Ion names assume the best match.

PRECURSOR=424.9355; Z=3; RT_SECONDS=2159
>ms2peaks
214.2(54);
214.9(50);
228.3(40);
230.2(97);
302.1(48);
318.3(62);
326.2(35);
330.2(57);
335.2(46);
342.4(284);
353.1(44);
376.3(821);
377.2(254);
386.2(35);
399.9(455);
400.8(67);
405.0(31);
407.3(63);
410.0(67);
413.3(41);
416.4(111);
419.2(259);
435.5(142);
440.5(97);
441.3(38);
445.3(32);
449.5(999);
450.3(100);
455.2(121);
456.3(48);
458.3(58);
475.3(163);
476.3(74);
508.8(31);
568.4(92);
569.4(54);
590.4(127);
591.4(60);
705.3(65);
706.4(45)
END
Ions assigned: y1 at 376.3, y3 at 590.4, y4 at 705.3, y4²⁺ at 353.1, y6²⁺ at 458.3, b2 at 455.2, b3 at 568.4, b4²⁺ at 342.4, b6²⁺ at 449.5, b6-H2O²⁺ at 440.5, a1 at 330.2, precursor-H2O³⁺ at 419.2, y1 M+1 at 377.2, b2 M+1 at 456.3, y3 M+1 at 591.4
Peptide call: (tmt)-QPLDTLK(tmt) [0.50]; or (tmt)-QPLDTIK(tmt) [0.50]
These differ only by I and L, which have the same mass.
Observed mass: 1271.785 Da

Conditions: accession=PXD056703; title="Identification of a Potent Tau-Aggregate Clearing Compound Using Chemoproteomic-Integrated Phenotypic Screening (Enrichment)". The sample derives from Homo sapiens. Digestion enzyme: trypsin. Precursors were fragmented using CID; instrument: Orbitrap Fusion Lumos. The fragment scans are low resolution (about ±0.5 m/z).